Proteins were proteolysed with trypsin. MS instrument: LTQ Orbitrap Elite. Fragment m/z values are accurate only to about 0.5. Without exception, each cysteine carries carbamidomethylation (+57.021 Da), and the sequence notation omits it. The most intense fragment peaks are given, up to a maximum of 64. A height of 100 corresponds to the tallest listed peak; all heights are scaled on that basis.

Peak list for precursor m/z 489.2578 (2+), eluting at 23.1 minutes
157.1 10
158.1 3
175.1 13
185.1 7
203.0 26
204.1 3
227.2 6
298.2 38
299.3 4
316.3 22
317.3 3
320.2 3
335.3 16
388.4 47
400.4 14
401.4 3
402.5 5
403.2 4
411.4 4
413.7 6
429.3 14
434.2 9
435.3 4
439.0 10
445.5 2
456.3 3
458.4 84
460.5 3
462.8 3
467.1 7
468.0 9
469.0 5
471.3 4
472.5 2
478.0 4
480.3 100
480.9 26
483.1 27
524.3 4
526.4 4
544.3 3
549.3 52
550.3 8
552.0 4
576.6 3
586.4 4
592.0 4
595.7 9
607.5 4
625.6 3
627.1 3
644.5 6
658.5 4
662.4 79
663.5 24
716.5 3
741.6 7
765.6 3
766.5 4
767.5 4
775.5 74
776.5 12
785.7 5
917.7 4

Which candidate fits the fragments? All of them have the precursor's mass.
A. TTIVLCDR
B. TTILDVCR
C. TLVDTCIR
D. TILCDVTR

Candidate B.

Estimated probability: 99%
Peak annotations: y1-H2O at 157.1; a2 or y1 at 175.1; b2-H2O at 185.1; b2 at 203.0; b3-H2O at 298.2; b3 at 316.3; y2 at 335.3; y6(2+) at 388.4; b4-H2O at 411.4; b4 at 429.3; y3 at 434.2; y3 iso1 at 435.3; y7(2+) at 439.0; precursor-H2O(2+) at 480.3; b5-H2O at 526.4; b5 at 544.3; y4 at 549.3; y4 iso1 at 550.3; y5 at 662.4; y5 iso1 at 663.5; y6 at 775.5; y6 iso1 at 776.5